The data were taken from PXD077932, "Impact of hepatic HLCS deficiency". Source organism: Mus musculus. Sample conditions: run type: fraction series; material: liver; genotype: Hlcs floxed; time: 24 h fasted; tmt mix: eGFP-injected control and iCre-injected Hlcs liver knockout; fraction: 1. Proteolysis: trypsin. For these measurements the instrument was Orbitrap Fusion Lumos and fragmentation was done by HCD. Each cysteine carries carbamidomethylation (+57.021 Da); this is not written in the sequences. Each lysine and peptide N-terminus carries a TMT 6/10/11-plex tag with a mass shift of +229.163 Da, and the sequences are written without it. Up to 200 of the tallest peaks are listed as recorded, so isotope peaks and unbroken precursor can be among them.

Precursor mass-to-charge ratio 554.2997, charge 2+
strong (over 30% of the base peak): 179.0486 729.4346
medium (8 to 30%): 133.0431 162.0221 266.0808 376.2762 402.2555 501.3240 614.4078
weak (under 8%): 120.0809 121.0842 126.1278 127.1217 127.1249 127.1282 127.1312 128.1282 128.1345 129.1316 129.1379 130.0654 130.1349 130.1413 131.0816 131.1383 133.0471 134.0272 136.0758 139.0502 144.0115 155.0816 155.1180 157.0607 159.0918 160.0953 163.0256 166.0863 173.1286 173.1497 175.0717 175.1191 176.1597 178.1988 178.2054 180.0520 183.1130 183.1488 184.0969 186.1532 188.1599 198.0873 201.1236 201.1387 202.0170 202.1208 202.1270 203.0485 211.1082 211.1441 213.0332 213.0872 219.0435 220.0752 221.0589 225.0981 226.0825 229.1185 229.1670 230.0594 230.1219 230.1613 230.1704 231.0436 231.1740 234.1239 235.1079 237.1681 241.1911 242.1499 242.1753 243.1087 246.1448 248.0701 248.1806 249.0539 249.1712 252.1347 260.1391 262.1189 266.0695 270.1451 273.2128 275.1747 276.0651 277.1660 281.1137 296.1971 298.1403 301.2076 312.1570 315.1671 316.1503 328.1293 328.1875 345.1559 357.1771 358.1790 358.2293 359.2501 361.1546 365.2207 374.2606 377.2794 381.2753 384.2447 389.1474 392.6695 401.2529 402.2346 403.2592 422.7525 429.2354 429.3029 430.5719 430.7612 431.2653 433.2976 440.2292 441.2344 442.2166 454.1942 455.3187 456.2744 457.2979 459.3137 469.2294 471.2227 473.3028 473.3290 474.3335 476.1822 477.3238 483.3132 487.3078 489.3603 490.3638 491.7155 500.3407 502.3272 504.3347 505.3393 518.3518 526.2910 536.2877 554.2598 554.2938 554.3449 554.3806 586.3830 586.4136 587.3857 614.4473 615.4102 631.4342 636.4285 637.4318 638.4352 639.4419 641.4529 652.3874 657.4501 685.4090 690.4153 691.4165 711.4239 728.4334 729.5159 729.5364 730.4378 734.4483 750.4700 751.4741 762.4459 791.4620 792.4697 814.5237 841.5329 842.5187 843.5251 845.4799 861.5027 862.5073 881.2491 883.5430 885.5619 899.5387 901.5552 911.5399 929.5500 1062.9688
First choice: ATVLDLSC
Chance of being right: 99%
Calculated mass: 1106.5845 Da | Error: +0.4 ppm | Share of listed intensity explained: 76% | Backbone bonds with an ion: 7 of 7 | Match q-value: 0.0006 | Species: Mus musculus | Measured neutral mass: 1106.585 Da | Termini: one end was not made by the enzyme | Stretches of unproven order: none
What each peak is: tag reporter (126.1278), tag reporter (127.1217), tag reporter (127.1249), tag reporter (127.1282), tag reporter (127.1312), tag reporter (128.1282), tag reporter (128.1345), tag reporter (129.1316), tag reporter (129.1379), tag reporter (130.1349), tag reporter (130.1413), tag reporter (131.1383), imm. C(cam) (133.0431), internal TV-CO (173.1286), y1 (179.0486), y1 iso1 (180.0520), internal TV-H2O (183.1130), internal TV (201.1236), internal LD (229.1185), internal LD iso1 (230.1219), intact tag (230.1704), intact tag iso1 (231.1740), y2-H2O (248.0701), y2 (266.0808), a1 (273.2128), internal DLS-H2O (298.1403), b1 (301.2076), internal DLS (316.1503), internal VLD (328.1875), y3-H2O (361.1546), a2 (374.2606), b2-H2O (384.2447), b2 (402.2555), b2 iso1 (403.2592), internal TVLD (429.2354), a3 (473.3290), a3 iso1 (474.3335), y4-H2O (476.1822), b3-H2O (483.3132), b3 (501.3240), b3 iso1 (502.3272), a4 (586.4136), b4 (614.4078), b4 iso1 (615.4102), b5-H2O (711.4239), b5 (729.4346), b5 iso1 (730.4378), a6 (814.5237), b6 (842.5187), b6 iso1 (843.5251), a7 (901.5552), b7-H2O (911.5399), b7 (929.5500)